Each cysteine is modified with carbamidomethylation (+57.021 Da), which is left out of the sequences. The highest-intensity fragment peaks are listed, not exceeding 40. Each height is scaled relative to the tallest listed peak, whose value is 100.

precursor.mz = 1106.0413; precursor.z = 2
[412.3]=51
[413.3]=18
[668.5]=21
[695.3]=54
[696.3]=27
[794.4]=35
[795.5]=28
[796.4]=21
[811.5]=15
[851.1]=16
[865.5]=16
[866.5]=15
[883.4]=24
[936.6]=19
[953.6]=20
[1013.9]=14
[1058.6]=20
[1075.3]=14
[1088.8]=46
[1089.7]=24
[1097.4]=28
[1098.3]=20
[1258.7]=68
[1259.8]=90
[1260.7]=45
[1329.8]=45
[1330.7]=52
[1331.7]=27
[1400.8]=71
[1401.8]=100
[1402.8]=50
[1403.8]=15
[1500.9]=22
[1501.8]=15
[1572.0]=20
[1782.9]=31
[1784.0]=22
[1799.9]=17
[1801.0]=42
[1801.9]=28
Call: QQQQQAVAAGGSSSSGAGAGAPPAK, good, 90%
Elemental formula: C89H147N31O35; Mass error: +0.2 ppm; Backbone bonds with an ion: 6 of 24; Species: Chlamydomonas reinhardtii; Precursor neutral mass: 2210.068 Da
Fragment ions: 412.3: y4, 413.3: y4 isotope, 668.5: y8, 695.3: b6-NH3, 696.3: b6-NH3 isotope, 794.4: b7-NH3, 811.5: b7, 865.5: b8-NH3 or y11-H2O, 883.4: y11, 936.6: b9-NH3, 953.6: b9, 1097.4: precursor-H2O++, 1258.7: y16, 1329.8: y17, 1400.8: y18, 1782.9: b21-NH3, 1784.0: b21-NH3 isotope, 1799.9: b21

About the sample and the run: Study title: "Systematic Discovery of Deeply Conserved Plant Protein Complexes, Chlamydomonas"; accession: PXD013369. Taxon: Chlamydomonas reinhardtii. Digest: trypsin. Fragments were measured at unit resolution, so match them within 0.5 m/z.